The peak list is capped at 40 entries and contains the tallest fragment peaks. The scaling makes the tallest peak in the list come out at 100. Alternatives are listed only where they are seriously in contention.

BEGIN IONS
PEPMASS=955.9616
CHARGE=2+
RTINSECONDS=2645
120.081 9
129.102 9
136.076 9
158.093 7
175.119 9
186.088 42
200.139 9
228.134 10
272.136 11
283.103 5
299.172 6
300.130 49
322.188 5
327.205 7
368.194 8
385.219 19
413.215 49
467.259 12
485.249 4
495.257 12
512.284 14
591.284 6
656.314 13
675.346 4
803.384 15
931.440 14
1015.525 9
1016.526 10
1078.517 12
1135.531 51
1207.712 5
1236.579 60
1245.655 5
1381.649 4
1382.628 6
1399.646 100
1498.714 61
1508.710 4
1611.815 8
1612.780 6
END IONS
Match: NANIVYTGFQFGNYFR
Probability correct: 99%
Mods: none | Molecular formula: C90H123N23O24 | Calculated mass: 1909.9111 Da | Backbone bonds with an ion: 13 of 15 | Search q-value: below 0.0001 | Source protein: Glycosyl hydrolase BNR repeat-containing protein (Celly_1400, F0RHW3) | Residues: 548-563 | Organism: Cellulophaga lytica | Measured neutral mass: 1909.909 Da | Residues the ladder does not order: N1-A2, G12-N13
Peak labels: y1 (175.12) | y2 (322.19) | y3 (485.25) | y5 (656.31) | y6 (803.38) | y7 (931.44) | y8 (1078.52) | y9 (1135.53) | y10 (1236.58) | y11 (1399.65) | y12 (1498.71) | b2 (186.09) | b3 (300.13) | b4 (413.22) | b5 (512.28) | b6 (675.35) | y11-NH3 (1382.63) | b3-NH3 (283.10) | b5-NH3 (495.26) | a2 (158.09) | a3 (272.14) | a4 (385.22) | int. NI-CO (200.14) | int. NI (228.13) | int. ANI (299.17) | int. NIV (327.21) | immonium F (120.08) | immonium Y (136.08)

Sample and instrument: The study covers Cellulophaga lytica and Pseudosulfitobacter pseudonitzschiae. Conditions of this sample: material: cells from agar colonies; medium: RMAR agar (1.2% agar). The proteins had been digested by trypsin. Fragment spectra were generated by HCD and measured on Orbitrap Exploris 480.